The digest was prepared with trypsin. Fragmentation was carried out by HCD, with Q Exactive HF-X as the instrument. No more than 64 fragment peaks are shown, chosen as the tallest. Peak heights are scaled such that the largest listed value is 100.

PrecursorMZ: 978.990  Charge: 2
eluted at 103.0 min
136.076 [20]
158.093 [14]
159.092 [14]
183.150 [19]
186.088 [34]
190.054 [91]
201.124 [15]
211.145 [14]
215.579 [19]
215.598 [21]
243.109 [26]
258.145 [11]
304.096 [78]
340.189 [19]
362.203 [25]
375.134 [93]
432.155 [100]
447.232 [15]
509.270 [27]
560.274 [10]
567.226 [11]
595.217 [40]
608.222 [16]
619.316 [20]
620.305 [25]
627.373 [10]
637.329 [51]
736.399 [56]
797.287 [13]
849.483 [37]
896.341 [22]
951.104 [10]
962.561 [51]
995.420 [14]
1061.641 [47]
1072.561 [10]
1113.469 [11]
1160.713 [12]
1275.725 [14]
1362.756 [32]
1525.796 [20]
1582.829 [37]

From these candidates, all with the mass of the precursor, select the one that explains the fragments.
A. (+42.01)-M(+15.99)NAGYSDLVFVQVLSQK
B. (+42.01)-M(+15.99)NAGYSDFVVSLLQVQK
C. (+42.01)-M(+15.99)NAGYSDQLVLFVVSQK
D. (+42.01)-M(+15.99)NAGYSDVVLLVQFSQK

The answer is D, (+42.01)-M(+15.99)NAGYSDVVLLVQFSQK.

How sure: 99%
Assigned peaks:
- 136.076: immonium Y
- 158.093: NA-28 internal
- 186.088: NA internal
- 190.054: b1
- 243.109: NAG internal
- 258.145: y2-17
- 304.096: b2
- 362.203: y3
- 375.134: b3
- 432.155: b4
- 509.270: y4
- 567.226: a5
- 595.217: b5
- 619.316: y5-18
- 620.305: y5-17
- 637.329: y5
- 736.399: y6
- 797.287: b7
- 849.483: y7
- 896.341: b8
- 962.561: y8
- 995.420: b9
- 1061.641: y9
- 1160.713: y10
- 1275.725: y11
- 1362.756: y12
- 1525.796: y13
- 1582.829: y14